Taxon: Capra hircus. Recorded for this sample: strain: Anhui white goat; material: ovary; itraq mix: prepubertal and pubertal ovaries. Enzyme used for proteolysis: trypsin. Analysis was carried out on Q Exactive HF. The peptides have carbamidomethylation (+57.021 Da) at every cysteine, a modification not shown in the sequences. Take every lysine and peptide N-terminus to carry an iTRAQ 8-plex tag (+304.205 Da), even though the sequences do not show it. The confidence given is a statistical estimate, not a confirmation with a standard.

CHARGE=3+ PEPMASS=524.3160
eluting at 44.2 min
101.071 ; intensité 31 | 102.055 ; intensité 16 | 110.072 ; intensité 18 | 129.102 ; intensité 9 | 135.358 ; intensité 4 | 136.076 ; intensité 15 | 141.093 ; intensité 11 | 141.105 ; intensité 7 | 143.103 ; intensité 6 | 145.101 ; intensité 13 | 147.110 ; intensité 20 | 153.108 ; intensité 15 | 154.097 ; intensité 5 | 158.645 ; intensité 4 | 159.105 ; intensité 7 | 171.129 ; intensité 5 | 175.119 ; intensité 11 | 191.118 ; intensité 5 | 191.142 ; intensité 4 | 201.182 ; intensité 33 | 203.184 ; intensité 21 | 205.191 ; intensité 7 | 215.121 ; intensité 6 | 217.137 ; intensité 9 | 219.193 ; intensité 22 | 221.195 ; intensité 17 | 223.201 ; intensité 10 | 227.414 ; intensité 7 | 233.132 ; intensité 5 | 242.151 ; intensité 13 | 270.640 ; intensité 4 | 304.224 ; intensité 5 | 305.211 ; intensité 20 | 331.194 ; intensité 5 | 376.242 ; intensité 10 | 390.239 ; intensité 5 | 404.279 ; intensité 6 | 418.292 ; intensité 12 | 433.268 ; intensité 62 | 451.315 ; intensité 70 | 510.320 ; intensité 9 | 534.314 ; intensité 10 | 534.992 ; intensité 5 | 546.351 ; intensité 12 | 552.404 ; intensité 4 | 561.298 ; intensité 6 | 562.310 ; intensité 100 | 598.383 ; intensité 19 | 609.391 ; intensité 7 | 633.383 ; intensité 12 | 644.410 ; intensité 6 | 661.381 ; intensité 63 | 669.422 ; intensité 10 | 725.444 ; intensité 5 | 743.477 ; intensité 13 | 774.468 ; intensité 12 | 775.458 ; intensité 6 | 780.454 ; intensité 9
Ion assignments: y1+ +K = 451.315, y2+ +F = 598.383, y3+ +A = 669.422, b1+ +Q = 433.268, b2+ +E = 562.310, b3+ +V = 661.381, b4+ +L = 774.468, y4-NH3+ = 780.454, a2+ = 534.314, a3+ = 633.383, imm(Q) = 101.071, imm(E) = 102.055, whole tag = 305.211
Ranked matches:
1. QEVLQAFK - very strong, 99%
Precursor error: -5.0 ppm
Explained intensity: 50%
Backbone bonds with an ion: 7 of 7
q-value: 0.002
From protein: Inositol 1,4,5-trisphosphate receptor (ITPR1, A0A452F520)
Protein positions: 1096-1103
Species: Capra hircus